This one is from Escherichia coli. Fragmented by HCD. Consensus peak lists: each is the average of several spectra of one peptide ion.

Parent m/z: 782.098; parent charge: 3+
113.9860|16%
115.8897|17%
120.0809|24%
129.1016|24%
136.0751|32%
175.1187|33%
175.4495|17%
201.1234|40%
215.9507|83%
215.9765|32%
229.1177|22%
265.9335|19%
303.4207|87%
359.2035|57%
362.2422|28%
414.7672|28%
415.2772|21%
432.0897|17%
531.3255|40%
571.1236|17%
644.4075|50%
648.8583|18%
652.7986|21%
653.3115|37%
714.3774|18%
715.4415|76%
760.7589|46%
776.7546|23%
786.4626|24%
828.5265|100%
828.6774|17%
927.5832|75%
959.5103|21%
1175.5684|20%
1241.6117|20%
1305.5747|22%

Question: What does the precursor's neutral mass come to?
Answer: 2343.272 Da, obtained as 3 × (m/z − 1.00728).

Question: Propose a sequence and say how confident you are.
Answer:
- DIM(ox)DAGKLVTDELVIALVKER | 99%

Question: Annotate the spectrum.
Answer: y_1 = 175.1187; a_2 = 201.1234; b_2 = 229.1177; y_7++ = 414.7672; y_4 = 531.3255; y_5 = 644.4075; b_12++ = 652.7986; y_6 = 715.4415; precursor-CH4SO+++ = 760.7589; y_7 = 828.5265; y_8 = 927.5832; b_11 = 1175.5684